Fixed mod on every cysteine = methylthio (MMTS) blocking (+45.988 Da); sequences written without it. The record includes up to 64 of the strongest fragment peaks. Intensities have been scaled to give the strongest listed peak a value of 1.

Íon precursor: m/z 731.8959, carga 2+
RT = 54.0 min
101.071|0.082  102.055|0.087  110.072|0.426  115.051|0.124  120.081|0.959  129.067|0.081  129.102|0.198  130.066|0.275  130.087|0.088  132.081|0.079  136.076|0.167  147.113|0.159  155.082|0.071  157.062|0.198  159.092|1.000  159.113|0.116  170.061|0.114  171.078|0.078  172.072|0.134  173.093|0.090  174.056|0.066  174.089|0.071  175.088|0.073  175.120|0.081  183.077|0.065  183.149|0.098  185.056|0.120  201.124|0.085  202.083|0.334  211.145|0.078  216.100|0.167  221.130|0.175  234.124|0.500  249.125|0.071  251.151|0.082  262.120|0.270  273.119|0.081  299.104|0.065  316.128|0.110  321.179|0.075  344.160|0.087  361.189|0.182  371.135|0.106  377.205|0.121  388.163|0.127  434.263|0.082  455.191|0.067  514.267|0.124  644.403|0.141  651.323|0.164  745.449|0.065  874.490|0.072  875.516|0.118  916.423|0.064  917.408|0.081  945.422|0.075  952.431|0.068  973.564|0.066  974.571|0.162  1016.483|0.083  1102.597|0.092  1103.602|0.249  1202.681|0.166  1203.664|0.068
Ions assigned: 102.055 imm E | 120.081 imm F | 129.102 y1-H2O+ | 130.087 y1-NH3+ | 147.113 y1+ | 234.124 a2+ | 262.120 b2+ | 321.179 y3+ | 344.160 b3-NH3+ | 361.189 b3+ | 434.263 y4+ | 644.403 y6+ | 745.449 y7+ | 874.490 y8+ | 973.564 y9+ | 1102.597 y10+
Putative peptide: NFVEVETPILSSK 99%
Modifications: none
Elemental formula: C66H107N15O22
Share of listed intensity explained: 32%
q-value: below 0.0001
Protein: Lysine--tRNA ligase, mitochondrial (MSK1, P32048)
Position in protein: 245-257
Order not shown by the fragments: N1-F2, P8-I9

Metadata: The sample derives from Saccharomyces cerevisiae. Sample conditions: material: mitochondria; method: Orbitrap Exploris 480, DDA positive mode. Digestion protease: trypsin.